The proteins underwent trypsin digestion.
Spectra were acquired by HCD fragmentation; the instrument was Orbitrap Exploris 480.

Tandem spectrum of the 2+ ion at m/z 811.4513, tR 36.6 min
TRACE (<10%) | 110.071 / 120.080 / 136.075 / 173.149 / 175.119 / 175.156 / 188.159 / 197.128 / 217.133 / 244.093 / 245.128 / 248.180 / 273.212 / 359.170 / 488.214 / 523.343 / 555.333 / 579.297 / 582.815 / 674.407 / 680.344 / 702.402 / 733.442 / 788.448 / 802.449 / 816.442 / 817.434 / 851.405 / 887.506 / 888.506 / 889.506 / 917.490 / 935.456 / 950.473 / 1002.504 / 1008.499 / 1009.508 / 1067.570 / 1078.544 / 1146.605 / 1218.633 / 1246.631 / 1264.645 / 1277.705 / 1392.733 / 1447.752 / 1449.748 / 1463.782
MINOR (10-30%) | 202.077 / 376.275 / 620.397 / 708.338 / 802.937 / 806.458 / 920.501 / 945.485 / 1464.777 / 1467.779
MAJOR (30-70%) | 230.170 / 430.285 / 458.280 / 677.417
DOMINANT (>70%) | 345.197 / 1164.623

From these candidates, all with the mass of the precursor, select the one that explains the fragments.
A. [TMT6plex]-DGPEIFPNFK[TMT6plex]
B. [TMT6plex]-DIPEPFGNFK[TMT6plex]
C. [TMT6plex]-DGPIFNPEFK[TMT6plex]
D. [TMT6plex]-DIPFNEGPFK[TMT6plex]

Best fit: D

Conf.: very strong, 99%
Peaks accounted for: immonium F = 120.08, int. PF-28 = 217.13, cleaved tag = 230.17, int. NE = 244.09, int. PF = 245.13, b1 = 345.20, int. PFN = 359.17, y1 = 376.28, a2 = 430.29, b2 = 458.28, int. PFNE = 488.21, y2 = 523.34, b3 = 555.33, y8(2+) = 582.82, y3 = 620.40, a4 = 674.41, y4 = 677.42, b4 = 702.40, y5-18 = 788.45, prec-18(2+) = 802.45, prec-17(2+) = 802.94, y5 = 806.46, b5 = 816.44, a6 = 917.49, y6 = 920.50, b6 = 945.49, b7 = 1002.50, y7 = 1067.57, y8-18 = 1146.61, y8 = 1164.62, a9 = 1218.63, b9 = 1246.63, y9 = 1277.71